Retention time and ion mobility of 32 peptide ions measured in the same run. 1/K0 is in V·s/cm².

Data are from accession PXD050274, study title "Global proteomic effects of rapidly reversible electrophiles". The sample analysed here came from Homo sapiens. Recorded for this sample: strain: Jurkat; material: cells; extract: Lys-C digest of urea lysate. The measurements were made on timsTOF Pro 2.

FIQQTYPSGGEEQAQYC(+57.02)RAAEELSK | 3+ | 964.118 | 31.0 min | 1.002
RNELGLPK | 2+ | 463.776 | 21.4 min | 0.805
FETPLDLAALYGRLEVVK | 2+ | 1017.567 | 48.2 min | 1.248
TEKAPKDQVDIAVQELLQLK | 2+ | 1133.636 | 42.7 min | 1.211
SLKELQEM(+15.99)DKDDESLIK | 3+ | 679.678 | 26.2 min | 0.881
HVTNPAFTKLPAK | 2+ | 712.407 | 22.0 min | 0.977
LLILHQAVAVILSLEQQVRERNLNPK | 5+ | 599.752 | 52.2 min | 0.856
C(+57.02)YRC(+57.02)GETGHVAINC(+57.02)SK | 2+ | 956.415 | 17.2 min | 1.065
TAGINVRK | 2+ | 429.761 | 14.5 min | 0.733
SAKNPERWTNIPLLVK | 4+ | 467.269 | 33.2 min | 0.810
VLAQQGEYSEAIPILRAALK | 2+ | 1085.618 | 41.4 min | 1.221
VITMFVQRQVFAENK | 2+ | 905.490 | 33.9 min | 1.129
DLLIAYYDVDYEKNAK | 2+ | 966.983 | 37.7 min | 1.202
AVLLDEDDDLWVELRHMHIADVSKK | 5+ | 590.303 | 40.6 min | 0.791
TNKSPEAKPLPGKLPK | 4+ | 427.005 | 17.8 min | 0.782
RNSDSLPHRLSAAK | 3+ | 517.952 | 16.4 min | 0.801
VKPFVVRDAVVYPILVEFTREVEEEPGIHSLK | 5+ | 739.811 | 47.8 min | 0.985
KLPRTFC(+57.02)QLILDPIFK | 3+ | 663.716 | 42.3 min | 0.851
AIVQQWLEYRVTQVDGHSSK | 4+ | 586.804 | 35.0 min | 0.805
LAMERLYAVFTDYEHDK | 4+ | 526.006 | 40.5 min | 0.791
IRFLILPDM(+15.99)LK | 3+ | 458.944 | 39.8 min | 0.755
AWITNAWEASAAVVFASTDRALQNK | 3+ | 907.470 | 51.6 min | 1.148
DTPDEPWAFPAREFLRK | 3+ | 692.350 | 38.8 min | 0.852
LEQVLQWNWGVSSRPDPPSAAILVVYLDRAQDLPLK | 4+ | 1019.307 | 51.2 min | 1.184
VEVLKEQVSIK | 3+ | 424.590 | 26.3 min | 0.731
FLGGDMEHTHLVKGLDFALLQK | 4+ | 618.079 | 38.5 min | 0.910
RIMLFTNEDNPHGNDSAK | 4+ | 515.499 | 25.3 min | 0.844
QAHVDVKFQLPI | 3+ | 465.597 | 38.2 min | 0.737
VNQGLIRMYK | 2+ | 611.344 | 25.8 min | 0.915
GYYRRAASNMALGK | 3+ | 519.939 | 19.2 min | 0.775
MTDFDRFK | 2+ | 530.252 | 25.1 min | 0.852
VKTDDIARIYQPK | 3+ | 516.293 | 25.0 min | 0.844